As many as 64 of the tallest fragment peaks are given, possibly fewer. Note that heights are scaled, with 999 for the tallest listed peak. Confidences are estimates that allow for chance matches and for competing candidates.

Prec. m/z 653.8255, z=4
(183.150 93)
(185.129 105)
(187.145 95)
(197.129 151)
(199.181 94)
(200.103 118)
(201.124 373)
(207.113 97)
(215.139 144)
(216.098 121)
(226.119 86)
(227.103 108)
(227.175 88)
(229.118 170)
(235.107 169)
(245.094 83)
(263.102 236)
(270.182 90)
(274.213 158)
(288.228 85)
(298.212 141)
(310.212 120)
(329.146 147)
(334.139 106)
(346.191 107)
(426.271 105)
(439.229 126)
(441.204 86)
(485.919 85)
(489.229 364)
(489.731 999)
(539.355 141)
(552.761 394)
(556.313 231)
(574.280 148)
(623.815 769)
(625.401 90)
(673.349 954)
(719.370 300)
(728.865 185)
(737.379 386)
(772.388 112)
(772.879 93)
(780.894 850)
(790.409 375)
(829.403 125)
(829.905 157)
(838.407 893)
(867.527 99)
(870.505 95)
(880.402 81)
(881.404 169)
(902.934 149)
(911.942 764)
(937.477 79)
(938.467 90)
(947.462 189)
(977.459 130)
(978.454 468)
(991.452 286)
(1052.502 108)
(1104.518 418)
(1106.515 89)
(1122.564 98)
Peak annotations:
mz,ion
207.11,int YA-CO
216.10,int SQ
235.11,int YA
263.10,int FD
329.15,int AEQ
334.14,int AFD
439.23,y3
556.31,b5
574.28,y8++
623.82,y9++
673.35,y10++
719.37,b6
728.87,y11-NH3++
737.38,y11++
780.89,y12++
790.41,b7
829.40,y13-H2O++
829.91,y13-H2O++ isotope
838.41,y13++
902.93,y14-H2O++
911.94,y14++
937.48,b8
947.46,y15++
991.45,y7
1052.50,b9
What it could be:
#1 VKAEQYAFDSQVVRPYYEYTR - 0.99
Mods: none | Monoisotopic mass: 2611.2707 Da | Matched intensity: 55% | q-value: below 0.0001 | Protein match: Peptidase, M3 (Thimet oligopeptidase) family (MXAN_5836, Q1D050) | Residues: 358-378 | Protein's organism: Myxococcus xanthus | Precursor neutral mass: 2611.273 Da | Stretches of unproven order: V1-Q5, P15-E18, Y19-R21

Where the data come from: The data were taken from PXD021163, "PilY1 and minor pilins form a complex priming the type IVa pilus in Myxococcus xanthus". Material from Myxococcus xanthus DK 1622 was analysed. Experimental condition: strain: DK1622 derivative. The proteins were cleaved with trypsin. Acquisition was done on Q Exactive.